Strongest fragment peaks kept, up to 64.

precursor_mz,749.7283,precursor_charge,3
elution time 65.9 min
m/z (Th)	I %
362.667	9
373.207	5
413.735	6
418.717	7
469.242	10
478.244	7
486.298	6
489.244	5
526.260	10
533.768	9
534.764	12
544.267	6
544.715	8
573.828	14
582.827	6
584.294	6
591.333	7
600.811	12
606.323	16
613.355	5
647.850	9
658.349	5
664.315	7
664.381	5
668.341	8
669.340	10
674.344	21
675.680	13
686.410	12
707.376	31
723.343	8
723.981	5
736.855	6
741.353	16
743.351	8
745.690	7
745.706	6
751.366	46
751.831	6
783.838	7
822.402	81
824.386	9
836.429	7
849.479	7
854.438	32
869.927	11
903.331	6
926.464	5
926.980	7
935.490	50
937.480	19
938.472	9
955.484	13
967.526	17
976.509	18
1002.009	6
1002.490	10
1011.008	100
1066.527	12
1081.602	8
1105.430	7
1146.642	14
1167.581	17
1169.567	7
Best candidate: IIPNKADNTLTMIDTGIGMTK
ID confidence: 0.90
Alternative assignments: none close
Molecular formula: C96H167N25O32S2 | Theoretical neutral mass: 2246.1650 Da | Cleavages seen: 8 of 20 | Order not fixed by the main ion series: P3-T9, G16-K21
What each peak is: 526.260 is int PNKAD, 533.768 is y10^2, 582.827 is b11-NH3^2, 584.294 is y11^2, 591.333 is b11^2, 606.323 is y6, 647.850 is b12-H2O^2, 674.344 is y19^3, 707.376 is y7, 822.402 is y8, 935.490 is y9, 967.526 is b9, 1002.009 is y19-H2O^2, 1002.490 is y19-NH3^2, 1011.008 is y19^2, 1066.527 is y10, 1167.581 is y11

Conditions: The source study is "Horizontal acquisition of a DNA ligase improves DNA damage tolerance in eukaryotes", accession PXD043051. This one is from Adineta vaga. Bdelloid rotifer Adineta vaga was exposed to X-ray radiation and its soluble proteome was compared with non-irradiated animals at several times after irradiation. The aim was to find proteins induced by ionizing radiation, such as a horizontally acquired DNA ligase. Sample details: material: whole animal soluble protein extract. Proteolysis was carried out with trypsin. Mass spectrometer used: timsTOF Pro.